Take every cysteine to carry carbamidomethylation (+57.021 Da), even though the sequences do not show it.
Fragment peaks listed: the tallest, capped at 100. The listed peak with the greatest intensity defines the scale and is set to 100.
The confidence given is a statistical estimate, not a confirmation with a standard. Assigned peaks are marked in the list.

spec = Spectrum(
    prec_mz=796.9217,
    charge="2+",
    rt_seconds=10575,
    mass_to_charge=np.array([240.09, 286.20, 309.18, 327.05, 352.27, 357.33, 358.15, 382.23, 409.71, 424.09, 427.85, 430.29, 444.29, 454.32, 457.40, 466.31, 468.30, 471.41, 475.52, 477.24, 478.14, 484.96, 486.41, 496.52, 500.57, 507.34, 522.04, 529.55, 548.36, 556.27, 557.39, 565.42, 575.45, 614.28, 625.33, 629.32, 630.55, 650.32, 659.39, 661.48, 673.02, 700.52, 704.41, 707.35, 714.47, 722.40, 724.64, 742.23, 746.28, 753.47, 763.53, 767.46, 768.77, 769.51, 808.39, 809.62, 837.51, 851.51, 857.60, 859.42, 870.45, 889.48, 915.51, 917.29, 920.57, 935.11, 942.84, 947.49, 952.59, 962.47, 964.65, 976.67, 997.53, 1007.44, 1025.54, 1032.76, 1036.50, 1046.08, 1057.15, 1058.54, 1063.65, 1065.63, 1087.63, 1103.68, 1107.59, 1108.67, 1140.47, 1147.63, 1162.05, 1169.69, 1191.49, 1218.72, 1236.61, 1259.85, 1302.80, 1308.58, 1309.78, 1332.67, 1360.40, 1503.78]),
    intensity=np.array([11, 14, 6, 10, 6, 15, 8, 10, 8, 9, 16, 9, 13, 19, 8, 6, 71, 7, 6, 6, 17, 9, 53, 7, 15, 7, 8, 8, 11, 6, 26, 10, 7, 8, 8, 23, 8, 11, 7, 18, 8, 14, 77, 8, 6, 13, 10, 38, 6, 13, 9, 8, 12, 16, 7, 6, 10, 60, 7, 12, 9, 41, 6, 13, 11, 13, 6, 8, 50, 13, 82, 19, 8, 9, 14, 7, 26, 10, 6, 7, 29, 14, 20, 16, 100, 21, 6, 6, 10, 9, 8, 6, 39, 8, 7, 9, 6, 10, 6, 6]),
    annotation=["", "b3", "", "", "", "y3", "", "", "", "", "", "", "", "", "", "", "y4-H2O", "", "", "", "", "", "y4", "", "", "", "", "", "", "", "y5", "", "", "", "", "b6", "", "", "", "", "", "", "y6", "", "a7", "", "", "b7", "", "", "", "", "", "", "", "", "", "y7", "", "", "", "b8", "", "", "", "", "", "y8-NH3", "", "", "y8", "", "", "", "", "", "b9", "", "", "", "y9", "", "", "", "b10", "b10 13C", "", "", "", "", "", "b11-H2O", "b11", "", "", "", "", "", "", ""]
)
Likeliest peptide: GDLDEVLFFAEPLK 99%
Mods: none
Molecular formula: C75H113N15O23
Calculated mass: 1591.8134 Da
Precursor error: +9.7 ppm
Share of listed intensity explained: 47%
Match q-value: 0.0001
Measured neutral mass: 1591.829 Da
Residues whose order the peaks leave open: G1-L3, D4-E5, P12-K14

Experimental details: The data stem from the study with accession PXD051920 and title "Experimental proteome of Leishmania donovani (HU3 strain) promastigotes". The sample was taken from Leishmania donovani. The proteins were cleaved with trypsin. MS/MS acquired on LTQ Orbitrap Velos. Fragments were measured at unit resolution, so match them within 0.5 m/z.